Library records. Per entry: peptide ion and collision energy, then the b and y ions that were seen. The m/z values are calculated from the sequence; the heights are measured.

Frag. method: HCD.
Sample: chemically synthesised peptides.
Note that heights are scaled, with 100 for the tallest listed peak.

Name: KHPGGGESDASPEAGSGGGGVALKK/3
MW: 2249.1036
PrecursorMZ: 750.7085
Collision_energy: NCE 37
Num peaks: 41
147.113 14 y1
266.161 51 b2
275.208 31 y2
363.214 4 b3
365.235 3 y8^2
375.680 4 b8^2
388.292 21 y3
393.745 5 y9^2
433.194 16 b9^2
437.261 6 y10^2
459.329 31 y4
465.772 10 y11^2
468.712 18 b10^2
501.291 12 y12^2
512.228 14 b11^2
558.397 5 y5
560.755 8 b12^2
614.338 44 y14^2
615.419 5 y6
625.276 14 b13^2
660.794 5 b14^2
663.321 6 b7
672.440 14 y7
689.305 9 b15^2
729.462 25 y8
750.353 8 b8
786.483 46 y9
865.380 20 b9
873.515 38 y10
930.537 100 y11
936.417 22 b10
992.982 25 y23^2
1001.574 77 y12
1023.449 72 b11
1130.616 22 y13
1227.669 49 y14
1249.544 8 b13
1314.701 9 y15
1320.582 3 b14
1385.738 6 y16
1587.797 4 y18

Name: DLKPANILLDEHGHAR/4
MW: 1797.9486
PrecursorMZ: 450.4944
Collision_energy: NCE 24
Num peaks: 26
175.119 3 y1
229.118 7 b2
246.156 2 y2
289.151 8 y5^2
312.155 2 y8^3
320.177 3 b6^2
349.849 3 y9^3
353.673 12 y6^2
376.719 2 b7^2
383.215 2 y3
411.186 28 y7^2
433.261 1 b8^2
440.236 9 y4
467.728 100 y8^2
481.588 2 y13^3
518.607 5 b14^3
524.270 58 y9^2
525.303 2 b5
577.295 6 y5
580.812 7 y10^2
639.346 32 b6
706.338 2 y6
721.879 3 y13^2
752.430 19 b7
821.365 5 y7
865.514 1 b8

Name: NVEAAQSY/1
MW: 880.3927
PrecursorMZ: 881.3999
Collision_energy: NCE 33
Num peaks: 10
182.081 28 y1
214.119 100 b2
269.113 14 y2
343.161 99 b3
397.172 32 y3
414.198 80 b4
468.209 19 y4
485.235 35 b5
613.294 5 b6
700.326 9 b7

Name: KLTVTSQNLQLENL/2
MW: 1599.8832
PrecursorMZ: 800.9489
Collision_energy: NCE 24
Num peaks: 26
132.102 8 y1
242.186 8 b2
246.145 81 y2
343.234 10 b3
375.187 33 y3
436.745 5 b8^2
442.302 30 b4
488.271 32 y4
493.287 11 b9^2
543.350 24 b5
557.317 32 b10^2
613.859 42 b11^2
616.330 21 y5
630.382 4 b6
678.380 38 b12^2
729.414 4 y6
735.402 26 b13^2
758.441 15 b7
843.457 7 y7
872.484 22 b8
985.568 56 b9
1058.548 5 y9
1113.626 100 b10
1159.595 8 y10
1226.710 66 b11
1355.753 66 b12

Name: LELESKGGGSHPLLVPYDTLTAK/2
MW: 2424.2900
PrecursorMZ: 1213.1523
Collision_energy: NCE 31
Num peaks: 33
147.113 5 y1
218.150 7 y2
243.134 17 b2
319.198 17 y3
356.218 7 b3
432.282 7 y4
485.261 7 b4
533.329 29 y5
648.356 5 y6
709.886 5 b14^2
757.409 2 b7
759.420 5 b15^2
863.462 2 y17^2
908.472 100 y8
927.510 5 y18^2
946.991 2 b18^2
958.484 2 b10
971.026 12 y19^2
997.515 2 b19^2
1007.541 15 y9
1035.547 5 y20^2
1054.057 2 b20^2
1092.089 10 y21^2
1095.543 46 b11
1120.625 7 y10
1140.099 5 b22^2
1305.680 7 b13
1330.762 41 y12
1418.764 20 b14
1467.821 5 y13
1517.832 59 b15
1725.917 10 y17
1892.975 5 b18

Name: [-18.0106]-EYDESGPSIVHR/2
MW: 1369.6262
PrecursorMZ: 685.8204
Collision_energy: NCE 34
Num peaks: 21
175.119 81 y1
275.103 62 b2
312.178 88 y2
354.711 44 y6^2
383.222 27 y7^2
390.130 77 b3
411.246 100 y3
426.738 19 y8^2
491.259 3 y9^2
519.172 16 b4
524.330 23 y4
548.773 2 y10^2
606.204 8 b5
611.362 25 y5
663.226 4 b6
708.415 64 y6
765.437 74 y7
847.310 1 b8
852.469 56 y8
981.511 6 y9
1096.538 3 y10

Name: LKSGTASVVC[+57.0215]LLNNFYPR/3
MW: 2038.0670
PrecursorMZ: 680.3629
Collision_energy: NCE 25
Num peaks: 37
175.119 9 y1
242.186 14 b2
272.172 100 y2
329.218 1 b3
348.677 3 y5^2
372.716 7 b8^2
405.698 10 y6^2
422.250 8 b9^2
435.235 61 y3
462.240 14 y7^2
487.287 3 b5
502.266 30 b10^2
518.782 9 y8^2
558.325 5 b6
558.808 24 b11^2
582.303 37 y4
598.798 20 y9^2
615.350 11 b12^2
645.357 9 b7
648.332 10 y10^2
672.371 13 b13^2
696.346 42 y5
729.393 13 b14^2
744.425 28 b8
802.927 13 b15^2
810.389 98 y6
843.493 22 b9
884.459 5 b16^2
899.451 2 y16^2
923.473 44 y7
1003.524 17 b10
1036.557 17 y8
1116.608 19 b11
1196.588 17 y9
1229.692 7 b12
1295.656 2 y10
1343.735 2 b13

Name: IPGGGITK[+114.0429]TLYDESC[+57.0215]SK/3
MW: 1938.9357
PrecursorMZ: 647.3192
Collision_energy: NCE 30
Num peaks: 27
147.113 7 y1
211.144 8 b2
234.145 7 y2
382.208 20 b5
394.175 8 y3
444.674 5 y7^2
470.267 8 b9^2
481.208 21 y4
495.293 9 b6
501.216 2 y8^2
526.809 3 b10^2
596.340 4 b7
610.250 25 y5
672.809 4 y10^2
723.332 5 y11^2
725.277 50 y6
808.385 9 y13^2
836.896 3 y14^2
838.478 5 b8
865.407 10 y15^2
888.340 100 y7
913.933 26 y16^2
939.526 8 b9
1001.424 26 y8
1102.472 22 y9
1344.610 2 y10
1445.658 3 y11

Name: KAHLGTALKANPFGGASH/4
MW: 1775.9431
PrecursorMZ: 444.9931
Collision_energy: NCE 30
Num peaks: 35
156.077 49 y1
186.087 3 y4^2
200.139 2 b2
214.598 2 y5^2
243.109 24 y2
254.156 5 b5^2
304.679 4 b6^2
314.146 6 y3
336.659 18 y7^2
337.198 12 b3
340.198 5 b7^2
369.221 2 b11^3
371.167 11 y4
396.740 5 b8^2
401.572 8 b12^3
428.189 100 y5
429.199 17 y9^2
450.282 5 b4
460.787 2 b9^2
493.246 4 y10^2
496.306 11 b10^2
507.304 3 b5
549.788 3 y11^2
550.290 3 y17^3
553.327 39 b11^2
575.257 14 y6
585.307 3 y12^2
601.854 4 b12^2
608.352 10 b6
635.831 2 y13^2
664.341 3 y14^2
672.310 10 y7
679.389 4 b7
786.353 1 y8
857.390 2 y9

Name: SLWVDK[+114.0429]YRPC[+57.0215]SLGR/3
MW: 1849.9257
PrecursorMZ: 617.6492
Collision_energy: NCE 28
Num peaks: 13
175.119 3 y1
201.123 13 b2
387.203 10 b3
423.224 3 y7^2
486.271 3 b4
504.756 8 y8^2
581.804 2 b8^2
601.298 2 b5
625.825 17 y9^2
683.338 69 y10^2
689.340 7 y6
732.872 84 y11^2
825.912 100 y12^2

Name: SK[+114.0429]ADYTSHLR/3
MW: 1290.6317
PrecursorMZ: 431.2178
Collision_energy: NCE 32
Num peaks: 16
175.119 55 y1
213.135 18 y3^2
256.651 10 y4^2
288.203 32 y2
307.174 16 y5^2
330.177 17 b2
388.706 34 y6^2
425.262 39 y3
446.220 28 y7^2
481.738 60 y8^2
512.294 100 y4
516.241 7 b4
613.342 81 y5
776.405 46 y6
891.432 25 y7
962.469 27 y8